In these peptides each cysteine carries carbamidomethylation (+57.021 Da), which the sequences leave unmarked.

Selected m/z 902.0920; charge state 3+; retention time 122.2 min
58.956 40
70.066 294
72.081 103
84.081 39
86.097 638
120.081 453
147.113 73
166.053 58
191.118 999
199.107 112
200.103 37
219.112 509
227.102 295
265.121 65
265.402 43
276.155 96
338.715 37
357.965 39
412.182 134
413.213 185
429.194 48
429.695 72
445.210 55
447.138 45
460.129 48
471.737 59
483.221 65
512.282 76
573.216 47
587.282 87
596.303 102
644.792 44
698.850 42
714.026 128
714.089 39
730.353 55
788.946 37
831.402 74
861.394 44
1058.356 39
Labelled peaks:
ion	m/z
y1 +K	147.113
y2 +E	276.155
y3 +H	413.213
y4 +V	512.282
y6 +SM	730.353
y7 +T	831.402
y11^2+	587.282
y12^2+ +D	644.792
b2 +AF	219.112
b4 +PE	445.210
a2	191.118
int. PE-28	199.107
int. QA	200.103
int. PE	227.102
int. PEGQ	412.182
int. PEGQA	483.221
int. PEGQAL	596.303
imm P	70.066
imm V	72.081
imm K-17	84.081
imm L/I	86.097
imm F	120.081
Top candidate: AFPEGQALNM[+15.9949]ILDDGGDLTSMVHEK (prob. 90%)
Modifications: oxidation on M10
Mass error: +0.8 ppm
Protein match: Adenosylhomocysteinase (CNAG_00886, J9VRJ9)
Position in protein: 117-141
Taxon: Cryptococcus neoformans
Order not fixed by the main ion series: A1-F2, P3-E4, G5-D13, G15-L18, S20-M21

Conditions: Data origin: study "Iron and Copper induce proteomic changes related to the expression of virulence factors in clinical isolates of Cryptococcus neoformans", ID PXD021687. Taxon: Cryptococcus neoformans VNI. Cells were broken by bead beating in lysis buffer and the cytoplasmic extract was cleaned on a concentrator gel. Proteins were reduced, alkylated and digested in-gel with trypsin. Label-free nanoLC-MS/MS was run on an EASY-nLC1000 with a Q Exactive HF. Recorded for this sample: strain: clinical isolate 2807 (VNI); material: cytoplasmic protein extract of yeast cells; medium: minimal medium. The digest was prepared with trypsin. Data were collected on Q Exactive HF.